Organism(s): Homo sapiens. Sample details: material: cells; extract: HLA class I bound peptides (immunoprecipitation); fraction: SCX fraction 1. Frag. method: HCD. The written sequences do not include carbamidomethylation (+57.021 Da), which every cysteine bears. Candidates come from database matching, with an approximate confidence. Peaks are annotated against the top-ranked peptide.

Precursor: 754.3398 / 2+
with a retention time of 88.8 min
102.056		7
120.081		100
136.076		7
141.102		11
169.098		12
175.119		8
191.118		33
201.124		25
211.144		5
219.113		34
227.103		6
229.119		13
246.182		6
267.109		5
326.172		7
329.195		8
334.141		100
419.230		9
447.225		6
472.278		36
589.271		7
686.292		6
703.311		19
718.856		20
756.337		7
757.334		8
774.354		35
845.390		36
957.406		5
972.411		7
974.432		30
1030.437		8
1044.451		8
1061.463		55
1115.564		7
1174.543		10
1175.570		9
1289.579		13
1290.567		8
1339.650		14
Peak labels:
y5: 589.27
y6: 703.31
y7: 774.35
y8: 845.39
y9: 974.43
y10: 1061.46
y11: 1174.54
y12: 1289.58
b2: 219.11
b3: 334.14
b4: 447.23
y6-NH3: 686.29
y7-H2O: 756.34
y9-NH3: 957.41
a2: 191.12
a4: 419.23
internal LS: 201.12
internal DL: 229.12
immonium E: 102.06
immonium F: 120.08
Sequence: FADLSEAANRNNDA, very strong
Modifications: none
Molecular formula: C61H94N20O25
Precursor error: -3.2 ppm
Share of listed intensity explained: 73%
Bonds covered: 8 of 13
Protein's organism: Homo sapiens
Precursor neutral mass: 1506.665 Da